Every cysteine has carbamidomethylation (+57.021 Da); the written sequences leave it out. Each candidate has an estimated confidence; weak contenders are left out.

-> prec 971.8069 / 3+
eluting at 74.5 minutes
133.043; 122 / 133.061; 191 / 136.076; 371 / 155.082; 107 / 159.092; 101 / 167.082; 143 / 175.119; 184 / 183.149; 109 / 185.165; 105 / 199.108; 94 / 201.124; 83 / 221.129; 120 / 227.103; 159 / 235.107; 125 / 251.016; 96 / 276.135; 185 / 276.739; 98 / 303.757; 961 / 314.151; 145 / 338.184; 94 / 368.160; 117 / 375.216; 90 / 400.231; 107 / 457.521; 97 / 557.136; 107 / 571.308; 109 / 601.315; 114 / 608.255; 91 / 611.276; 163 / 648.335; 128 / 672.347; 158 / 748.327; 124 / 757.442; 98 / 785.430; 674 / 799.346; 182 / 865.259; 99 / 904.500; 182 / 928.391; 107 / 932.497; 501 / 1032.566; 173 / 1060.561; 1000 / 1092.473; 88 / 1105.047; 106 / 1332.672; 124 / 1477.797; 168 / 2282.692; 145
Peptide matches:
1. FRAPEALFQPSFLGMESSGIHETTFN (confidence 90%)
PTMs: none | Molecular formula: C132H193N33O40S | Monoisotopic mass: 2912.3803 Da | Error: +6.4 ppm | Matched intensity: 40% | Cleavages seen: 9 of 25 | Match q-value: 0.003 | Observed mass: 2912.399 Da | Order not shown by the fragments: F1-A3, P4-E5, P10-I20, E22-F25
Fragment assignments: y1+ = 133.061, internal-HET = 368.160, b3+ = 375.216, b5+ = 601.315, y5+ = 611.276, b6+ = 672.347, y6+ = 748.327, b7+ = 785.430, a8+ = 904.500, b8+ = 932.497, a9+ = 1032.566, b9+ = 1060.561

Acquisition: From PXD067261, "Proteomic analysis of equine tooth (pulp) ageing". The analysed material came from Equus caballus. Experimental condition: material: dental pulp of cheek tooth; extract: guanidine hydrochloride extract. The protease used was trypsin. Note that the instrument was Q Exactive HF.